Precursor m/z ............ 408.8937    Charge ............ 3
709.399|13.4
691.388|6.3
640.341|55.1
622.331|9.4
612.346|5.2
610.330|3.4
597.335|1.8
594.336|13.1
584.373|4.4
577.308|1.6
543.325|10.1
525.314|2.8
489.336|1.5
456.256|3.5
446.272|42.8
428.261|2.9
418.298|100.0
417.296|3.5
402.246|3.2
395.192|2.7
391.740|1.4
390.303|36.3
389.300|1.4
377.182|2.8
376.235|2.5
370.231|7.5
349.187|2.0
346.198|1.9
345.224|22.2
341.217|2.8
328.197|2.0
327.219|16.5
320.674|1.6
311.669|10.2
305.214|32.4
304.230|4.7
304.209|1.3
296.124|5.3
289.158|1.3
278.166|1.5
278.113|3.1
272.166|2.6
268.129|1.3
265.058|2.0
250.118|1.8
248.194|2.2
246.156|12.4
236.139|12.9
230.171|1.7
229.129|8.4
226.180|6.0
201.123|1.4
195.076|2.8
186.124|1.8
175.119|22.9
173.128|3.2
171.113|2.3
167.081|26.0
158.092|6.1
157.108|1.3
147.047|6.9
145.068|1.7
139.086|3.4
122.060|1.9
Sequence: [+304.2071]-LPS[+79.9663]PTVAR [99%]
Chemical formula: C45[13C]7H91N12[15N]2O17P
Explained intensity: 59%
Bonds covered: 6 of 7
From protein: Supervillin (SVIL, O95425)
Protein's organism: Homo sapiens
Neutral mass: 1223.659 Da
Residues whose order the peaks leave open: P2-S3
Identified fragments: 157.108 -> y(1)-H2O | 158.092 -> y(1)-NH3 | 171.113 -> VA internal | 173.128 -> TV-CO internal | 175.119 -> y(1) | 201.123 -> TV internal | 229.129 -> y(2)-NH3 | 246.156 -> y(2) | 265.058 -> PS[+79.9663] internal | 272.166 -> y(5)^2 | 305.214 -> tag ion | 328.197 -> y(3)-NH3 | 345.224 -> y(3) | 376.235 -> parent-H3PO4^3 | 390.303 -> a(1) | 418.298 -> b(1) | 428.261 -> y(4)-H2O | 446.272 -> y(4) | 525.314 -> y(5)-H2O | 543.325 -> y(5) | 584.373 -> b(3)-H3PO4 | 612.346 -> y(6)-H3PO4 | 709.399 -> y(7)-H3PO4

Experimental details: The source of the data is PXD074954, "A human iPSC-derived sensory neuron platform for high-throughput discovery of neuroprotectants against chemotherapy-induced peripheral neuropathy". The sample was obtained from Homo sapiens. The digesting enzyme was trypsin. Setup: Orbitrap Ascend, HCD.